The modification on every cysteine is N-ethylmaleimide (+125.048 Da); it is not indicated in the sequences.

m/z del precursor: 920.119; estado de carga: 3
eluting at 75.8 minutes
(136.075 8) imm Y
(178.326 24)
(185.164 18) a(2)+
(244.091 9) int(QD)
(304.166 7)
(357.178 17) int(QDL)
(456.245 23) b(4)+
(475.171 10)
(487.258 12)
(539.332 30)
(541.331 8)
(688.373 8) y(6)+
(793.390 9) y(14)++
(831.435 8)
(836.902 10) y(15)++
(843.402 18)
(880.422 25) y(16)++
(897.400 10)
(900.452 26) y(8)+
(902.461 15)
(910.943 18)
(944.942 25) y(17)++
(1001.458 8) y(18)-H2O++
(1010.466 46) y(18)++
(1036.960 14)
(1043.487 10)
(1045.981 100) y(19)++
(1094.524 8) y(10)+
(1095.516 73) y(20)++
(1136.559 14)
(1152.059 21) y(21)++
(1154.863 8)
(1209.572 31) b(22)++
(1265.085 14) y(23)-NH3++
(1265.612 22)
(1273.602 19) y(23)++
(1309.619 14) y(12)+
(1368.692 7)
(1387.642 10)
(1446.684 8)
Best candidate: LVQDLVAMESSYINTGHPDFISGHK, secure
Chemical formula: C122H188N32O39S; Calculated mass: 2757.3432 Da; Share of listed intensity explained: 67%; Bonds covered: 14 of 24; Measured neutral mass: 2757.335 Da; Residues the ladder does not order: L1-V2, Q3-D4, Y12-I13, N14-T15, G16-H17, P18-D19, F20-S22, G23-K25

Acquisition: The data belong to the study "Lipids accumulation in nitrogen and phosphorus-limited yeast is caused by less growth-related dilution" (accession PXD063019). Species in the dataset: Yarrowia lipolytica and Rhodotorula toruloides. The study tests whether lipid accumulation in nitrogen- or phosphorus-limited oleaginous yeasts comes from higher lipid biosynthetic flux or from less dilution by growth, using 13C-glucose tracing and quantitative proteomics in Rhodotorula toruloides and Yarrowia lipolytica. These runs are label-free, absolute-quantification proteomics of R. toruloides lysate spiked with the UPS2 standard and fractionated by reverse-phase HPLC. The sample: strain: IFO0880; material: cells; method: label-free data-dependent acquisition, Orbitrap Fusion Lumos. Digestion was done with trypsin. Fragmentation method: HCD.